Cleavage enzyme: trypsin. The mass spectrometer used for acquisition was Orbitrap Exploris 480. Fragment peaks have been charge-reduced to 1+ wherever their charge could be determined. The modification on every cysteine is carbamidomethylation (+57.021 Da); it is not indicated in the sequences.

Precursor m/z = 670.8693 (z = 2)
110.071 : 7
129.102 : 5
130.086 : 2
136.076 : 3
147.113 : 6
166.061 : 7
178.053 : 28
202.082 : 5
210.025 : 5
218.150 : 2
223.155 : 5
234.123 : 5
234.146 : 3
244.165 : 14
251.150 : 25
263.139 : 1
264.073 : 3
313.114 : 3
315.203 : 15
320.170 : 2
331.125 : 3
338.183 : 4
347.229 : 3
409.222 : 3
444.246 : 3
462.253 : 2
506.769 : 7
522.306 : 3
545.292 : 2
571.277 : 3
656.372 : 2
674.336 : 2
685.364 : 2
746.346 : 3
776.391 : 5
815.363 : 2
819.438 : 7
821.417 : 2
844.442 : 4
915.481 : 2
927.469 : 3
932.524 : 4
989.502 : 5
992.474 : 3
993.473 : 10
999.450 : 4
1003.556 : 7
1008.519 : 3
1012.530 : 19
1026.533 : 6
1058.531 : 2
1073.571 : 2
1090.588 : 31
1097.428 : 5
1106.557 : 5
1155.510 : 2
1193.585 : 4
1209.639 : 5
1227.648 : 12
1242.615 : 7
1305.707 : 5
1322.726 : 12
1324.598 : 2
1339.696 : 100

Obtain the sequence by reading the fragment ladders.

At charge 2+, a precursor m/z of 670.8693 gives a neutral mass of 1339.724 Da.

Start at 19.018 (water plus a proton) and follow the y series from the C-terminus:
y1 147.113: +128.095 = K
y2 218.150: +71.037 = A
y3 315.203: +97.053 = P
y? 656.372: +341.169 = a gap that this step does not resolve
y? 819.438: +163.066 = Y
y? 932.524: +113.086 = L/I
y? 1003.556: +71.032 = A
y? 1090.588: +87.032 = S
y? 1227.648: +137.060 = H
MH+ - last y ion: 113.08 = L/I

b series, N-terminal residue first, counted from a proton (1.007):
b2 251.150: +250.143 = a mass that would fit H + L/I
b3 338.183: +87.033 = S
b4 409.222: +71.039 = A
b5 522.306: +113.084 = L/I
b6 685.364: +163.058 = Y
b8 927.469: +242.105 = a mass that would fit N + Q
b9 1026.533: +99.064 = V
Step from the final b ion to the whole peptide (MH+ - H2O): 296.19 = a gap that this step does not resolve

These steps get as far as LHSALY<gap 242.105>VPAK, leaving the gaps open. L is written for L/I.

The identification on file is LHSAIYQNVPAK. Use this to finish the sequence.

QN accounts for the 242.105 gap (calc. 242.102).
The whole peptide comes to 1339.725 Da, against 1339.724 measured.

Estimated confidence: 0.99
Fragment ions: immonium H (110.07); y1-18 (129.10); y1-17 (130.09); immonium Y (136.08); y1 (147.11); y2 (218.15); a2 (223.16); b2 (251.15); y3 (315.20); b3-18 (320.17); b3 (338.18); b4 (409.22); b5 (522.31); y6 (656.37); b6 (685.36); y7 (819.44); b8 (927.47); y8 (932.52); y9 (1003.56); b9-18 (1008.52); b9 (1026.53); y10-17 (1073.57); y10 (1090.59); b10-17 (1106.56); y11-18 (1209.64); y11 (1227.65)